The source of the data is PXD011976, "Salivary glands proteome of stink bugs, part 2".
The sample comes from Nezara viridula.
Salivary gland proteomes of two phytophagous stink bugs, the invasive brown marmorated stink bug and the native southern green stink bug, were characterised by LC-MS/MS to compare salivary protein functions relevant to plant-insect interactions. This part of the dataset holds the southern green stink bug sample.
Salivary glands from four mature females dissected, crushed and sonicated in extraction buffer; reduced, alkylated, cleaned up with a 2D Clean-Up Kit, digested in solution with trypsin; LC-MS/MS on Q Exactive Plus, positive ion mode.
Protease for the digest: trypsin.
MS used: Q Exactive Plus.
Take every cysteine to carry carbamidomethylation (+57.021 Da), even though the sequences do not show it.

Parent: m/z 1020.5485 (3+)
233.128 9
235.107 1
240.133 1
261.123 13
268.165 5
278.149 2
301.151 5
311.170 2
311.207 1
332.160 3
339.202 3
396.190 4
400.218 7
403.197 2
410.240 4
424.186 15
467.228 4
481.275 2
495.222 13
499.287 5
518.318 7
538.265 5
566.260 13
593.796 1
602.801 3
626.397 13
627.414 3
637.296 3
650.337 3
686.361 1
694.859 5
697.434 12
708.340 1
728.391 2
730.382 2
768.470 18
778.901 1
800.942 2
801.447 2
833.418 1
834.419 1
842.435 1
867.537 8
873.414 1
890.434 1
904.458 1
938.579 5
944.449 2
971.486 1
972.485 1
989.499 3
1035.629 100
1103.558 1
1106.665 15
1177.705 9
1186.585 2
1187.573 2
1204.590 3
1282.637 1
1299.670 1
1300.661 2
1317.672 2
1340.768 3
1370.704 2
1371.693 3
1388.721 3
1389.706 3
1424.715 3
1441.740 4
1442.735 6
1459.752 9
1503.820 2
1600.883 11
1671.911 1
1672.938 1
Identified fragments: {"y6": 626.40, "y7": 697.43, "y8": 768.47, "y9": 867.54, "y10": 938.58, "y11": 1035.63, "y11++": 518.32, "y12": 1106.67, "y13": 1177.71, "y14": 1340.77, "y15": 1503.82, "y16": 1600.88, "y16++": 800.94, "y17": 1671.91, "b3": 301.15, "b4": 400.22, "b5": 499.29, "b7": 728.39, "b8": 842.44, "b9": 989.50, "b10": 1103.56, "b11": 1204.59, "b12": 1317.67, "b13": 1388.72, "b14": 1459.75, "b5-H2O": 481.28, "b9-H2O": 971.49, "b9-NH3": 972.49, "b11-H2O": 1186.59, "b11-NH3": 1187.57, "b12-H2O": 1299.67, "b12-NH3": 1300.66, "b13-H2O": 1370.70, "b13-NH3": 1371.69, "b14-H2O": 1441.74, "b14-NH3": 1442.74, "int(PY-CO)": 233.13, "int(YA)": 235.11, "int(AAP)": 240.13, "int(PY)": 261.12, "int(PAV)": 268.17, "int(AAPA)": 311.17, "int(APY)": 332.16, "int(APAV)": 339.20, "int(AAPY)": 403.20, "int(PAVAA)": 410.24, "int(PYY)": 424.19, "int(APYY)": 495.22, "int(PYYAA)": 566.26, "y16++ isotope": 801.45}
Best match: TAQVVQTNFNTLAAPYYAAPAVAAPVLAAR - firm
Molecular formula: C140H219N37O40
Precursor error: -0.1 ppm
Explained intensity: 86%
Bond coverage: 21 of 29
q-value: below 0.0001
Precursor neutral mass: 3058.624 Da
Residues whose order the peaks leave open: T1-Q3, Q6-T7, P25-R30